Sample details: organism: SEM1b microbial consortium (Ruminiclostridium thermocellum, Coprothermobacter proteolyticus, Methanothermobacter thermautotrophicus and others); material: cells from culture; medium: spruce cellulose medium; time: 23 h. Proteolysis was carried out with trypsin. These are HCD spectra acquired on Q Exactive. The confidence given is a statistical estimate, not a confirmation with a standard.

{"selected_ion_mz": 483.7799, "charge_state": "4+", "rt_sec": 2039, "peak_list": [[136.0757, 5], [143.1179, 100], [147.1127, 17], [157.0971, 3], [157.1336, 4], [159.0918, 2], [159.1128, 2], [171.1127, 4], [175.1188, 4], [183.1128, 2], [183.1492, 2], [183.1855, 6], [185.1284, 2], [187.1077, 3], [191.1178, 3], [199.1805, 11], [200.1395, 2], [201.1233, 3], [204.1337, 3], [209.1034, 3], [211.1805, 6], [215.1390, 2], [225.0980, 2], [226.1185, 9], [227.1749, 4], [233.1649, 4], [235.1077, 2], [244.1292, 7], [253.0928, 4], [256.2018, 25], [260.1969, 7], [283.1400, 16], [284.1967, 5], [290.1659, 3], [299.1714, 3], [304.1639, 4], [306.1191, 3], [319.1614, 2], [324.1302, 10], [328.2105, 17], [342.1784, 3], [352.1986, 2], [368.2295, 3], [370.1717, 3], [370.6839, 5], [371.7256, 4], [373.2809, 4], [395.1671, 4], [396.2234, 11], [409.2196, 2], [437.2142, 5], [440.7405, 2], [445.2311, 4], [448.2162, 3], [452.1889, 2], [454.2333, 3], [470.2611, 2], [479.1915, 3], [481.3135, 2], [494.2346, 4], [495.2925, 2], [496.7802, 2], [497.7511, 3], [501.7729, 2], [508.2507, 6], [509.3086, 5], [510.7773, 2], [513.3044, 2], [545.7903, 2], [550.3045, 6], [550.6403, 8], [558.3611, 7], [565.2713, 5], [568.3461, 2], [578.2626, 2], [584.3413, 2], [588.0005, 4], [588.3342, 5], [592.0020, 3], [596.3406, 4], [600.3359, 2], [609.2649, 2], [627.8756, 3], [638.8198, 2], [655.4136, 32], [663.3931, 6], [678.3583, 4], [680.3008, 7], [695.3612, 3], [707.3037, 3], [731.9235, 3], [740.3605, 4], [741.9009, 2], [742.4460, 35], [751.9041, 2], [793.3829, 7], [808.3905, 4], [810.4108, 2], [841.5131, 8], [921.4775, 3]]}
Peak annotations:
| m/z | ion |
|---|---|
| 143.1179 | a1 |
| 147.1127 | y1 |
| 157.1336 | internal LA-CO |
| 159.1128 | internal VS-CO |
| 171.1127 | b1 |
| 185.1284 | internal LA |
| 187.1077 | internal VS |
| 199.1805 | internal LI-CO |
| 209.1034 | internal HA |
| 225.0980 | internal DH-CO |
| 227.1749 | internal LI |
| 244.1292 | internal DK |
| 253.0928 | internal DH |
| 256.2018 | a2 |
| 260.1969 | y2 |
| 283.1400 | internal PGQ |
| 284.1967 | b2 |
| 299.1714 | internal GQL |
| 304.1639 | b5^2 |
| 324.1302 | internal ADH |
| 328.2105 | y6^2 |
| 370.1717 | internal SPGQ |
| 371.7256 | y7^2 |
| 373.2809 | y3 |
| 395.1671 | internal ADHA |
| 396.2234 | internal PGQL |
| 437.2142 | internal LADH |
| 470.2611 | b4 |
| 509.3086 | internal PGQLI |
| 550.3045 | y16^3 |
| 550.6403 | y16^3 13C |
| 558.3611 | y5 |
| 588.0005 | y17^3 |
| 588.3342 | y17^3 13C |
| 627.8756 | y12^2 |
| 655.4136 | y6 |
| 663.3931 | y13^2 |
| 678.3583 | b6 |
| 731.9235 | y14^2 |
| 742.4460 | y7 |
| 841.5131 | y8 |
Sequence: (+57.02)-ILADHAGLDKVSPGQLIK - 85%
Modified residues: carbamidomethylation on the N-terminus | Chemical formula: C86H146N24O26 | Precursor mass error: +3.4 ppm | Explained intensity: 69% | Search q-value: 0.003 | Organism: Acetivibrio thermocellus | Order not shown by the fragments: A3-D4, G7-K10, G14-Q15